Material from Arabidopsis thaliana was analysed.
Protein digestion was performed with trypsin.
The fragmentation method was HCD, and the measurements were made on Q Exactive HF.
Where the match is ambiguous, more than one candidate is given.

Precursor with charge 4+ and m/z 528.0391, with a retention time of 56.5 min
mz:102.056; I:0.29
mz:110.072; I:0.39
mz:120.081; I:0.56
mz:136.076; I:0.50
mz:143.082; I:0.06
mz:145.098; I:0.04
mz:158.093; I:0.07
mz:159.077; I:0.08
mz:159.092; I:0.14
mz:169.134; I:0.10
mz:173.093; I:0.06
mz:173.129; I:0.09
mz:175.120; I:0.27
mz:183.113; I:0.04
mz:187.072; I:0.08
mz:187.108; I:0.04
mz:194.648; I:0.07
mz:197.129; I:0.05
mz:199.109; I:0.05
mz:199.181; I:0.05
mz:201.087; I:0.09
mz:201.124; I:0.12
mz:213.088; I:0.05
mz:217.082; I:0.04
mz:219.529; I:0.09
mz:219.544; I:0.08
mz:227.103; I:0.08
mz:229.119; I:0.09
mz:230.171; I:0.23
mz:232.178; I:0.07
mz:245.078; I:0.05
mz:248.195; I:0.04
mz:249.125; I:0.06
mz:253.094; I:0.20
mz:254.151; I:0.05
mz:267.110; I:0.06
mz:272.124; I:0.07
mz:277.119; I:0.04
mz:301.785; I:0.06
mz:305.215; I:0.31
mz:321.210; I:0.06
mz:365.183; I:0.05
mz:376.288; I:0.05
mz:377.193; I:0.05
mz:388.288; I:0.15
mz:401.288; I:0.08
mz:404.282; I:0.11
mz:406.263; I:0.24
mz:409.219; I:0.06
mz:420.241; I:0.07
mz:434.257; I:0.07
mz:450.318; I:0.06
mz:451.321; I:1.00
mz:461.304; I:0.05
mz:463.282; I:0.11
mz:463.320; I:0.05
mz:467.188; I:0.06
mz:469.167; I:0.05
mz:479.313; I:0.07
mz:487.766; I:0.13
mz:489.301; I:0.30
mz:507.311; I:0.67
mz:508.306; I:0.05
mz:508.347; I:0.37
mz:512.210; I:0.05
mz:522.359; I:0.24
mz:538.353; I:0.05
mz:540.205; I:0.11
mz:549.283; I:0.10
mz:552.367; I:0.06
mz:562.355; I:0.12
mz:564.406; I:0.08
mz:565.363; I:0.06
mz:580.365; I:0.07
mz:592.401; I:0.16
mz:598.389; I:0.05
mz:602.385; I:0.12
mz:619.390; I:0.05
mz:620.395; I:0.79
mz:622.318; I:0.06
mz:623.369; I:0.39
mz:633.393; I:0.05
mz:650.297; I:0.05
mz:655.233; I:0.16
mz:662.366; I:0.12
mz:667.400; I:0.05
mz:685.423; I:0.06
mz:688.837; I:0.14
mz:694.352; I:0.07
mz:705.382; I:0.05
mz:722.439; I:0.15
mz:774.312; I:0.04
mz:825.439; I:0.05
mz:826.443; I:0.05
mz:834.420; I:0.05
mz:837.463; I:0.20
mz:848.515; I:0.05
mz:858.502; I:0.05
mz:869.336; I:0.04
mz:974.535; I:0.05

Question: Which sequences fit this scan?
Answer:
* [+304.2071]-TTLIDASEHDVDGK[+304.2071] (confidence 99%)

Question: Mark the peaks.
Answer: y1 (451.321) | y2 (508.347) | y3 (623.369) | y4 (722.439) | y5 (837.463) | y6^2+ (487.766) | y10^2+ (688.837) | b1 (406.263) | b2 (507.311) | b3 (620.395) | b5 (848.515) | b10^2+ (694.352) | y9-H2O^2+ (622.318) | b2-H2O (489.301) | b3-H2O (602.385) | a2 (479.313) | a3 (592.401) | AS internal (159.077) | DA internal (187.072) | ID-CO internal (201.124) | SE internal (217.082) | ID internal (229.119) | HD internal (253.094) | EH internal (267.110) | VDG internal (272.124) | HDVD internal (467.188) | SEHD internal (469.167) | imm(E) (102.056) | imm(H) (110.072) | intact tag (305.215)

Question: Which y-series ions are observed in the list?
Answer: y1, y2, y3, y4, y5, y6 and y10.

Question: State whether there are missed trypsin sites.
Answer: No missed sites.